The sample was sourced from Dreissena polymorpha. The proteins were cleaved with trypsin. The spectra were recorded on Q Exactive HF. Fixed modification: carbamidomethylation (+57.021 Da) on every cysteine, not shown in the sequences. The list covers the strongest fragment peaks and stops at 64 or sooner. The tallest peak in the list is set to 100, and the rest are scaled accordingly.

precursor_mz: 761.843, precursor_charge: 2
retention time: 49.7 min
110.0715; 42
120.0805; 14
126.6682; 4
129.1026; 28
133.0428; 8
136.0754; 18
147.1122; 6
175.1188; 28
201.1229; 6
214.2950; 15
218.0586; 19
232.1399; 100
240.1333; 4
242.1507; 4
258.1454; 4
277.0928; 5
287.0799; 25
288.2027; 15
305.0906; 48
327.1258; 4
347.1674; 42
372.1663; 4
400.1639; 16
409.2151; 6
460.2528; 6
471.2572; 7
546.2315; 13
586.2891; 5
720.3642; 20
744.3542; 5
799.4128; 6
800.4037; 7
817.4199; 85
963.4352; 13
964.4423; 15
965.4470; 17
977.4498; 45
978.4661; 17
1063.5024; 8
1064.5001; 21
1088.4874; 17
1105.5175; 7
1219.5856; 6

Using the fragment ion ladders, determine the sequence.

The precursor m/z of 761.843 at charge 2+ translates to a neutral mass of 1521.671 Da.

y series, reading in from the C-terminus, initial value water plus a proton (19.018):
y1 175.1188: +156.1010 = R
y2 232.1399: +57.0211 = G
y3 347.1674: +115.0275 = tentatively D
y4 460.2528: +113.0854 = L/I
y6 720.3642: +260.1114 = possibly L/I + M(+15.99), or P + Y (order not shown)
y7 817.4199: +97.0557 = P
y8 977.4498: +160.0299 = C(+57.02)
y9 1105.5175: +128.0677 = Q
Final y -> MH+: 417.16 = an open gap

b ladder as read from the N-terminus, with a proton (1.007) as the base:
b2 218.0586: +217.0513 = possibly C(+57.02) + G (order not shown)
b3 305.0906: +87.0320 = S
b5 546.2315: +241.1409 = possibly L/I + Q (order not shown)

Joining the ladders at b 305.0906 and y 1105.5175: 113.08 = L/I

Putting the steps together: [gap 217.0513]SLQCP[gap 260.1114]L[gap 115.0275]GR. This is not a full sequence. L stands for leucine or isoleucine, which have the same mass.

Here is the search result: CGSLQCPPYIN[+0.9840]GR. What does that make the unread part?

The gap of 217.0513 is C[+57.0215]G, calculated 217.052.
The gap of 260.1114 is PY, calculated 260.116.
The gap of 115.0275 is N[+0.9840], calculated 115.027.
The peptide's calculated mass is 1521.670 Da.

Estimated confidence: 99%
Peak labels:
232.14  y2
817.42  y7
305.09  b3
977.45  y8
347.17  y3
175.12  y1
287.08  b3-H2O
720.36  y6
218.06  b2
136.08  Imm-Y
1088.49  y9-NH3
400.16  b4-H2O
546.23  b5
133.04  a1
1105.52  y9
471.26  internal PPYI
800.40  y7-NH3
409.22  y7++
201.12  internal SL
460.25  y4
586.29  internal PPYIN[+0.9840]
277.09  a3
242.15  internal LQ
240.13  internal GSL-H2O
258.15  internal GSL